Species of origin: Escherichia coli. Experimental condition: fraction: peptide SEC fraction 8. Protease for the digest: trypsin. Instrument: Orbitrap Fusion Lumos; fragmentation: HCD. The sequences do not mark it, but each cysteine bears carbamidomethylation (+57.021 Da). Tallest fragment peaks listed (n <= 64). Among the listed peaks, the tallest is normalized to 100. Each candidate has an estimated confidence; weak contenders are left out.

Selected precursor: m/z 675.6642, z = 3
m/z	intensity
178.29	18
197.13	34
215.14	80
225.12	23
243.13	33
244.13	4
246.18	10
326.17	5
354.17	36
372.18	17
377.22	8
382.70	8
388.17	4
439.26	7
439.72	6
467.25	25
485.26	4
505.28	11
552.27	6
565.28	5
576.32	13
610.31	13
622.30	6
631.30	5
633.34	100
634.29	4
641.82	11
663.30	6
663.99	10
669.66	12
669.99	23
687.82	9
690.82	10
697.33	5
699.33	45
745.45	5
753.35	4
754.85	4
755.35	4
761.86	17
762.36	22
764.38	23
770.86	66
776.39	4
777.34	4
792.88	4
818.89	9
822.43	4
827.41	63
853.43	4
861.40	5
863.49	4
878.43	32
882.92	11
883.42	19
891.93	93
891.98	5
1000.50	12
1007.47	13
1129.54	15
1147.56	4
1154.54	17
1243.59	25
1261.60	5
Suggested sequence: EIELE[+14.0157]DKFENMGAQMVK
Confidence: 90%
Formula: C87H141N21O30S2
Protein: Chaperonin GroEL (groEL, P0A6F7)
Protein's organism: Escherichia coli
Neutral mass: 2023.971 Da
Marked peaks:
178.29	18	?
197.13	34	?
215.14	80	a2
225.12	23	b2-H2O
243.13	33	b2
244.13	4	internal DK
246.18	10	y2
326.17	5	?
354.17	36	b3-H2O
372.18	17	b3
377.22	8	y3
382.70	8	y7++
388.17	4	internal MGAQ
439.26	7	?
439.72	6	y8++
467.25	25	b4-H2O
485.26	4	b4
505.28	11	y4
552.27	6	?
565.28	5	b9-H2O++
576.32	13	y5
610.31	13	b5-H2O
622.30	6	b10-H2O++
631.30	5	b10++
633.34	100	y6
634.29	4	?
641.82	11	y11++
663.30	6	?
663.99	10	?
669.66	12	parent-H2O+++
669.99	23	parent-NH3+++
687.82	9	b11-H2O++
690.82	10	y12-NH3++
697.33	5	?
699.33	45	y12++
745.45	5	?
753.35	4	?
754.85	4	?
755.35	4	?
761.86	17	y13-H2O++
762.36	22	y13-NH3++
764.38	23	y7
770.86	66	y13++
776.39	4	?
777.34	4	?
792.88	4	?
818.89	9	y14-NH3++
822.43	4	?
827.41	63	y14++
853.43	4	b7-H2O
861.40	5	y8-NH3
863.49	4	?
878.43	32	y8
882.92	11	y15-H2O++
883.42	19	y15-NH3++
891.93	93	y15++
891.98	5	?
1000.50	12	b8-H2O
1007.47	13	y9
1129.54	15	b9-H2O
1147.56	4	b9
1154.54	17	y10
1243.59	25	b10-H2O
1261.60	5	b10